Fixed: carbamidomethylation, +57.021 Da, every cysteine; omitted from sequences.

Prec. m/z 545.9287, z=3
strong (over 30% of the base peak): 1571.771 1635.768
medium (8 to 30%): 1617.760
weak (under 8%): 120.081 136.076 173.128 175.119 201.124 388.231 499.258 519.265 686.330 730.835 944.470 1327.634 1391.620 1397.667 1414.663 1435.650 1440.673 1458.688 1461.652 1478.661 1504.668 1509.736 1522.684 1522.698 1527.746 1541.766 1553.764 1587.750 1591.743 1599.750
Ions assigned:
| m/z | ion |
|---|---|
| 136.076 | Y immonium |
| 173.128 | a2 |
| 175.119 | y1 |
| 201.124 | b2 |
| 388.231 | y4 |
| 1397.667 | b14-CH4SO |
| 1435.650 | y13 |
| 1458.688 | y14-CH4SO |
| 1461.652 | b14 |
| 1504.668 | y14-H2O |
| 1522.684 | y14 |
| 1635.768 | precursor |
What it could be:
1) LSYLSGVTIM[+15.9949]EAAAR and a calcium ion in place of two protons (+37.947 Da), position not fixed by the fragments - 30%

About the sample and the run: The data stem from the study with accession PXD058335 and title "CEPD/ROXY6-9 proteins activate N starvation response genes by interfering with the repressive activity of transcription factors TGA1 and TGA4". Sample source (organism): Arabidopsis thaliana. Digestion: trypsin. Which instrument? Q Exactive HF. Multiply charged fragments may be listed at their singly charged m/z, since the data were charge-deconvoluted.